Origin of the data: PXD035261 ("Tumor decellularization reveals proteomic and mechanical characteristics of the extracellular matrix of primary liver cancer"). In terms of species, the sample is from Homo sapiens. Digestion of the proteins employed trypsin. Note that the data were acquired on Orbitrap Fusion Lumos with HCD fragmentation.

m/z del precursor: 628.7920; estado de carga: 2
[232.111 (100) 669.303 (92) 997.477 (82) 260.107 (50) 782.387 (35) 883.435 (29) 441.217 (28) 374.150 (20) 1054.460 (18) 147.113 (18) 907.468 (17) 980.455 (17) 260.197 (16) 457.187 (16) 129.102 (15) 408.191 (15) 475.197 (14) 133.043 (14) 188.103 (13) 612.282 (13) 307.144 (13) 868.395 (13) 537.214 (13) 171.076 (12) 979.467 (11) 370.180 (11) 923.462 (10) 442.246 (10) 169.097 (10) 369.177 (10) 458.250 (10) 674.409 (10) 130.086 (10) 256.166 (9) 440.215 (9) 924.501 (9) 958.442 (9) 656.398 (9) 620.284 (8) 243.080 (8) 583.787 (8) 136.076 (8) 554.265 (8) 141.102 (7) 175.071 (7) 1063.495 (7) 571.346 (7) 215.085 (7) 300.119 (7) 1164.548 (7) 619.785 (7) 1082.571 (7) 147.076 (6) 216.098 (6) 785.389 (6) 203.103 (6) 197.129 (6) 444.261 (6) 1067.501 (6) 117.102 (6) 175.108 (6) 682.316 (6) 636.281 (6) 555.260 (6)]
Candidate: C(+57.02)VNTIGGFTC(+57.02)K [50%] or C(+57.02)VNTLGGFTC(+57.02)K [50%]
Peak identities for the leading candidate:
* 129.102 = y1-H2O
* 130.086 = y1-NH3
* 133.043 = a1
* 147.113 = y1
* 188.103 = internal NT-CO
* 216.098 = internal NT
* 232.111 = a2
* 260.107 = b2
* 307.144 = y2
* 374.150 = b3
* 408.191 = y3
* 457.187 = b4-H2O
* 475.197 = b4
* 555.260 = y4
* 612.282 = y5
* 619.785 = parent-H2O++
* 620.284 = parent-NH3++
* 669.303 = y6
* 782.387 = y7
* 883.435 = y8
* 979.467 = y9-H2O
* 980.455 = y9-NH3
* 997.477 = y9